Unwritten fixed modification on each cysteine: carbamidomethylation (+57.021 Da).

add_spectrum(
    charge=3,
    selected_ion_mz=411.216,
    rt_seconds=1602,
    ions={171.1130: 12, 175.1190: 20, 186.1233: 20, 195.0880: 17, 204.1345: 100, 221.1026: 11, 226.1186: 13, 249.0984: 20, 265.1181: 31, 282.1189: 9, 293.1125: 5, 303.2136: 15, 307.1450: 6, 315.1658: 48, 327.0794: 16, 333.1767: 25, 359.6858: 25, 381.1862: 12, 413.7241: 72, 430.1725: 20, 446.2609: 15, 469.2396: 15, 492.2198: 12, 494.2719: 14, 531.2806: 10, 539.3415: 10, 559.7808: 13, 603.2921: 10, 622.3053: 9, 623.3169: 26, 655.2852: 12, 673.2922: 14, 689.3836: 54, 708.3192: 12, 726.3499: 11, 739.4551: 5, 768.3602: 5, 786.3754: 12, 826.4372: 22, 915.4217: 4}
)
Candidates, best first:
- IYEHGSVIEGK (confidence 99%)
Modifications: none | Calculated mass: 1230.6245 Da | Bonds covered: 6 of 10 | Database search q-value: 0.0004 | From protein: Alpha-2-macroglobulin (LOC106612537, A0ABM3FAY5) | Location: 367-377 | Organism: Salmo salar
Peaks accounted for:
204.1345 y2
333.1767 y3
446.2609 y4
689.3836 y7
826.4372 y8
413.7241 y8++
559.7808 y10++
786.3754 b7
186.1233 y2-H2O
315.1658 y3-H2O
469.2396 y9-H2O++
768.3602 b7-H2O
195.0880 int(HG)
265.1181 int(YE-CO)
282.1189 int(HGS)
293.1125 int(YE)
381.1862 int(HGSV)
430.1725 int(YEH)

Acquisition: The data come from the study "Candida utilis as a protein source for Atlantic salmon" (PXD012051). organism=Salmo salar. Sample details: material: blood plasma. The enzyme used for digestion was trypsin. Mass spectrometer: Q Exactive.